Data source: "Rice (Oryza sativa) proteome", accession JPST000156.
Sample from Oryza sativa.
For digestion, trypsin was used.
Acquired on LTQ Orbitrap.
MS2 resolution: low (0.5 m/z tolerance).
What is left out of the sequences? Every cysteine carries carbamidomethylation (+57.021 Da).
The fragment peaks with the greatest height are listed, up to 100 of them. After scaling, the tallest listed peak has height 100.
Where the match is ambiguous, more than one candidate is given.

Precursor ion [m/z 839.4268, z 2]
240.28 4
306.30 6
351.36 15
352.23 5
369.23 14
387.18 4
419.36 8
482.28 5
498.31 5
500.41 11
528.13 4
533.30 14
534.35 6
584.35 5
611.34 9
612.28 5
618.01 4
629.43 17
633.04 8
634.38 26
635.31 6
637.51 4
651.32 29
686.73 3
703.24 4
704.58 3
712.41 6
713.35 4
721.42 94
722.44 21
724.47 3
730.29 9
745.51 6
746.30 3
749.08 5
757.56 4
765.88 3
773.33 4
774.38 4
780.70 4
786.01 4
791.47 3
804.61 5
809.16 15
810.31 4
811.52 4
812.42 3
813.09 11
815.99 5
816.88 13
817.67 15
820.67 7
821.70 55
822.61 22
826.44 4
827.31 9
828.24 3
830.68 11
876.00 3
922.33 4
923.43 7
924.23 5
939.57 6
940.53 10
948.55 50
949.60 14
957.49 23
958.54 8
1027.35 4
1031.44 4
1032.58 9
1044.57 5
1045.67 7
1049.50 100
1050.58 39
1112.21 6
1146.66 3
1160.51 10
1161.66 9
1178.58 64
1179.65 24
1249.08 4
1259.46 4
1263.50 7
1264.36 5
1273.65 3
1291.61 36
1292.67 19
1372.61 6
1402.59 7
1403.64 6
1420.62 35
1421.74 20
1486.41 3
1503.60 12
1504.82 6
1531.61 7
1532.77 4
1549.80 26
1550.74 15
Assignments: 240.28 = b2-H2O, 306.30 = y2, 369.23 = b3-H2O, 387.18 = b3, 419.36 = y3, 482.28 = b4-H2O, 500.41 = b4, 533.30 = y4, 534.35 = y4+i, 611.34 = b5-H2O, 629.43 = b5, 634.38 = y5, 635.31 = y5+i, 712.41 = b6-H2O, 721.42 = y6, 722.44 = y6+i, 730.29 = b6, 826.44 = b7-H2O, 827.31 = b7-NH3, 828.24 = b7-NH3+i, 830.68 = precursor-H2O^2, 939.57 = b8-H2O, 940.53 = b8-NH3, 948.55 = y8, 949.60 = y8+i, 957.49 = b8, 958.54 = b8+i, 1032.58 = y9-NH3, 1044.57 = b9, 1049.50 = y9, 1050.58 = y9+i, 1160.51 = y10-H2O, 1161.66 = y10-H2O+i, 1178.58 = y10, 1179.65 = y10+i, 1273.65 = y11-H2O, 1291.61 = y11, 1292.67 = y11+i, 1372.61 = b12, 1420.62 = y12, 1421.74 = y12+i, 1549.80 = y13, 1550.74 = y13+i
Peptide: KEELETNLSTNLMR
ID confidence: 0.99
Modified residues: none
Molecular formula: C69H120N20O26S
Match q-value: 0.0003
Measured neutral mass: 1676.839 Da
Order not fixed by the main ion series: N7-L8, M13-R14